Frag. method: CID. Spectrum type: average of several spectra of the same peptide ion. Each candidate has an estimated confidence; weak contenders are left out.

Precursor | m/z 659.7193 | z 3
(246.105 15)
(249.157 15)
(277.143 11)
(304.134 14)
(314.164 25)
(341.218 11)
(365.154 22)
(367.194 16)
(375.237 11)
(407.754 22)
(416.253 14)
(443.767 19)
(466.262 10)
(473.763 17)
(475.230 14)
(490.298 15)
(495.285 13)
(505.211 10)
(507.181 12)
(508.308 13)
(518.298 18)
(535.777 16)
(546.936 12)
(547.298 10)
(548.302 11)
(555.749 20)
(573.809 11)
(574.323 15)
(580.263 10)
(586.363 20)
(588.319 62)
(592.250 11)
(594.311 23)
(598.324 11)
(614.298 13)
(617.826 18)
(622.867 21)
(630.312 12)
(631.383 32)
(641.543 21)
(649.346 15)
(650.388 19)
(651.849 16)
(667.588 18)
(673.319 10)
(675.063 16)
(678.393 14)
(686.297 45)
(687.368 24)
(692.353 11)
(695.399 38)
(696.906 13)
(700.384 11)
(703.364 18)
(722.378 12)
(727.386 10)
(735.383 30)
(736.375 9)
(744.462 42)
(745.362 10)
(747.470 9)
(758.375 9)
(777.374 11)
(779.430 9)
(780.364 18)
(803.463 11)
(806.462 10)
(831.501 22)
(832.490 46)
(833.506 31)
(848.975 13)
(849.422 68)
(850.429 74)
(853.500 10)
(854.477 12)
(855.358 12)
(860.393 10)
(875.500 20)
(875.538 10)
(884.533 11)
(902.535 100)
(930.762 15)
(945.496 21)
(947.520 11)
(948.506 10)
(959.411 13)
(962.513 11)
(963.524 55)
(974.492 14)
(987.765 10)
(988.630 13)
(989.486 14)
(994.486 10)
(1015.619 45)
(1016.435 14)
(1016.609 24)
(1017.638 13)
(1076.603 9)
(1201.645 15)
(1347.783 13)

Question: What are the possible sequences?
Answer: RVVYILSAIINFLHYR
Conf.: 99%
Other candidates: none close

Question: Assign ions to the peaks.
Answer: 341.22 [IIN internal]; 416.25 [b7^2]; 475.23 [y3]; 508.31 [b9^2]; 518.30 [b4]; 573.81 [y9^2]; 588.32 [y4]; 631.38 [b5]; 695.40 [b12^2]; 735.38 [y5]; 736.38 [y5 13C]; 744.46 [b6]; 831.50 [b7]; 849.42 [y6]; 850.43 [y6 13C]; 884.53 [b8-18]; 902.54 [b8]; 945.50 [y7-17]; 962.51 [y7]; 1015.62 [b9]; 1016.61 [b9 13C]

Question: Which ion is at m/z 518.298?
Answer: m/z 518.298 corresponds to b4, i.e. the first 4 residues (RVVY), charge 1+.

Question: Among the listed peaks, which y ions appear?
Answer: y3, y4, y5, y6, y7 and y9.

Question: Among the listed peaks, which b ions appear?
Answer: b4, b5, b6, b7, b8, b9 and b12.

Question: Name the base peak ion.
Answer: For m/z 902.535, the assignment is b8: the first 8 residues (RVVYILSA), charge 1+.